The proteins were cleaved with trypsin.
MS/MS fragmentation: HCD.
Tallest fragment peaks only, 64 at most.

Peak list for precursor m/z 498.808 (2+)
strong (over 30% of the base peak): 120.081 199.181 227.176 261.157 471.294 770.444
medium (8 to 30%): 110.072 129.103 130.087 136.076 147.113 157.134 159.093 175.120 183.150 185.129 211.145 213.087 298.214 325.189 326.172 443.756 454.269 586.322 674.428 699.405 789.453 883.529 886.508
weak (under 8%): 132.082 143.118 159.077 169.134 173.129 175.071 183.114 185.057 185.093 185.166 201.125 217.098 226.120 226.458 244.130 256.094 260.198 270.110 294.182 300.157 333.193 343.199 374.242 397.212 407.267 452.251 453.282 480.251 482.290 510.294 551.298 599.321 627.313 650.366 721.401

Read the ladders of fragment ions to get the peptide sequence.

Given a precursor m/z of 498.808 and a charge of 2+, the neutral mass equals 995.601 Da.

y series, read from the C-terminus, starting from water plus a proton (19.018):
y1 147.113: +128.095 = K
y2 261.157: +114.044 = N
y3 374.242: +113.085 = L/I
y4 471.294: +97.052 = P
y5 586.322: +115.028 = D
y6 699.405: +113.083 = L/I
y7 770.444: +71.039 = A
y8 883.529: +113.085 = L/I
Intact peptide (MH+) less the final y ion: 113.08 = L/I

Reading the b ions from the N-terminus, with a proton (1.007) as the start:
b2 227.176: +226.169 = tentatively L/I + L/I
b3 298.214: +71.038 = A

This spectrum was matched to LLALDPLNK, which has a computed mass of 995.602 Da. These steps cannot tell L from I.

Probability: 0.99
Peak identities:
147.113: y1
261.157: y2
374.242: y3
471.294: y4
586.322: y5
699.405: y6
770.444: y7
883.529: y8
227.176: b2
298.214: b3
129.103: y1-H2O
130.087: y1-NH3
244.130: y2-NH3
453.282: y4-H2O
454.269: y4-NH3
199.181: a2
157.134: int. LA-CO
183.150: int. PL-CO
185.093: int. DP-CO
185.129: int. LA
211.145: int. PL
213.087: int. DP
300.157: int. ALD
325.189: int. PLN
326.172: int. LDP
397.212: int. ALDP